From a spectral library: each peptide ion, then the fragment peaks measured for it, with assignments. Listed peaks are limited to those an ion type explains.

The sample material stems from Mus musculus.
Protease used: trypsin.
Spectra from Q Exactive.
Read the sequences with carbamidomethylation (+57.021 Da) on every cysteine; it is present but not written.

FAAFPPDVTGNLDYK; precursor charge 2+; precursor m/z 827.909
136.076 68 imm(Y)
147.113 56 y1
191.118 323 a2
195.113 33 int PP
213.087 38 int PD
219.113 817 b2
245.129 175 int FP
290.151 870 b3
310.141 53 int PPD
310.176 318 y2
510.256 52 int PPDVT
561.278 71 y10(2+)
609.805 845 y11(2+)
652.332 51 y5
709.353 145 y6
810.405 81 y7
1024.497 76 y9
1121.546 425 y10
1200.589 183 y11-H2O
1218.600 999 y11
Confidence: 0.99